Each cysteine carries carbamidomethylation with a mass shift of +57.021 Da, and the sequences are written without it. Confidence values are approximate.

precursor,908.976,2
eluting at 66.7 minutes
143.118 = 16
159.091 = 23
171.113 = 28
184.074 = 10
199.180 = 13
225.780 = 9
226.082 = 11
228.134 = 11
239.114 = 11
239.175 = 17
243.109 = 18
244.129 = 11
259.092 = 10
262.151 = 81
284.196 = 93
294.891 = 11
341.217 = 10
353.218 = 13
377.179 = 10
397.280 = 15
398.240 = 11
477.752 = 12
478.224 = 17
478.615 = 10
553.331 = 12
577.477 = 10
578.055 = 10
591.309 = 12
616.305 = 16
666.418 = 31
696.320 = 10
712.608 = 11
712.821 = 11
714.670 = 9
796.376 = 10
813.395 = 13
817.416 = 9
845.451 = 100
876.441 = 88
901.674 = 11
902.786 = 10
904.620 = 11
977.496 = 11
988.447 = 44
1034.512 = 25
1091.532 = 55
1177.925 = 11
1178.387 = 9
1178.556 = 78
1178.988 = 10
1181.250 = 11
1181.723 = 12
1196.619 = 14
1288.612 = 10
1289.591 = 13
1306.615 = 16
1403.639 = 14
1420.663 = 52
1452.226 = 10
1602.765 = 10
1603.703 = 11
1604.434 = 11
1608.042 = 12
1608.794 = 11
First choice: GLLINQSGGTPSTLTDSR
Chance of being right: 99%
PTMs: none
Theoretical neutral mass: 1815.9327 Da
Bond coverage: 13 of 17
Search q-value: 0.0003
Source protein: Monooxygenase involved in coenzyme Q (Ubiquinone) biosynthesis (A0A0F7SY52)
Position in protein: 512-529
Order taken from the database: G1-L2, P11-T13, S17-R18
Peak assignments: 143.118 is a(2) | 171.113 is b(2) | 228.134 is int IN | 243.109 is int NQ | 262.151 is y(2) | 284.196 is b(3) | 341.217 is int LIN | 377.179 is y(3) | 397.280 is b(4) | 478.224 is y(4) | 591.309 is y(5) | 876.441 is y(8) | 977.496 is y(9) | 1034.512 is y(10) | 1091.532 is y(11) | 1178.556 is y(12) | 1288.612 is y(13)-H2O | 1289.591 is y(13)-NH3 | 1306.615 is y(13) | 1403.639 is y(14)-NH3 | 1420.663 is y(14)

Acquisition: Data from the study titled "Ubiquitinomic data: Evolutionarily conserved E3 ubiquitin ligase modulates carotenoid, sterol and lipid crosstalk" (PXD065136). This one is from Phaffia rhodozyma. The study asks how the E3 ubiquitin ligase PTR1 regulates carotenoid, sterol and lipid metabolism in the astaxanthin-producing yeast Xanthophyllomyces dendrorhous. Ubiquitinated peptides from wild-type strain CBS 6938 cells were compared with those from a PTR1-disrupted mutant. Cleaved with trypsin. Note that the data were acquired on Q Exactive HF-X with HCD fragmentation.